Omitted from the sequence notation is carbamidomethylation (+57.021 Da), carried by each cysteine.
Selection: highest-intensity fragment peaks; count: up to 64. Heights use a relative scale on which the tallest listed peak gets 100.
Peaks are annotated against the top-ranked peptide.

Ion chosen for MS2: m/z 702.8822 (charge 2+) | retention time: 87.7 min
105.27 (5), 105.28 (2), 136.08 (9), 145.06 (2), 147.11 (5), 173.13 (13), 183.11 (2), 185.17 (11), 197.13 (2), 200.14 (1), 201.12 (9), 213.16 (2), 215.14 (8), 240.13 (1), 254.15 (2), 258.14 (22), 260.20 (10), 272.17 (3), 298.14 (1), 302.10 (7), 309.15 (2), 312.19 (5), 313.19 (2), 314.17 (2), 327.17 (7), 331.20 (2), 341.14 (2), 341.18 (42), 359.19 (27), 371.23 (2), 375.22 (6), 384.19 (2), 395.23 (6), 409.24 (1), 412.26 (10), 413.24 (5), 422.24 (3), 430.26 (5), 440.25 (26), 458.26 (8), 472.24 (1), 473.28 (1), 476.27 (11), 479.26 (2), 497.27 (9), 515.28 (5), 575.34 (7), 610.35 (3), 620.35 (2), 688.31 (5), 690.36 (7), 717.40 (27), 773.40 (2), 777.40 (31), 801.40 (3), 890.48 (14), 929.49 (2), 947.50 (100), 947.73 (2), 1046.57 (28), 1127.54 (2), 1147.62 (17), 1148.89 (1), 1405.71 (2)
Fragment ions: y9 (947.50) | b4-H2O (341.18) | y7 (777.40) | y10 (1046.57) | b4 (359.19) | b5-H2O (440.25) | b3 (258.14) | y11 (1147.62) | y8 (890.48) | internal TV-CO (173.13) | y4 (476.27) | y2 (260.20) | b6-H2O (497.27) | internal TV (201.12) | internal LT (215.14) | b5 (458.26) | y6 (690.36) | y5 (575.34) | y3 (375.22) | a5 (430.26) | b6 (515.28) | y1 (147.11) | b7-H2O (610.35) | internal LT-H2O (197.13) | internal TV-H2O (183.11) | internal GLTV (371.23) | a4 (331.20) | b10 (929.49) | b2 (145.06) | b3-H2O (240.13)
Best match: SGLTVGISDVTDLK
Posterior probability: 99%
Other candidates: none
Formula: C60H105N15O23 | Calculated mass: 1403.7508 Da | Intensity explained: 75% | Backbone bonds with an ion: 12 of 13 | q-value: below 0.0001 | Protein match: DNA-directed RNA polymerase subunit beta' (rpoC, A0A3Q8CS41) | Position in protein: 656-669 | Species: Liquorilactobacillus hordei

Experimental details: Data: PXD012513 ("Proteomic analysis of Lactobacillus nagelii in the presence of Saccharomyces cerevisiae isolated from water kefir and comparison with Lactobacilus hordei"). Sample details: organism: Liquorilactobacillus hordei; strain: TMW 1.1822; material: whole culture cells; treatment: none (single culture); time: 10 hour; medium: water kefir medium. Proteins were digested with trypsin. The instrument was Q Exactive HF, and the fragmentation method was HCD.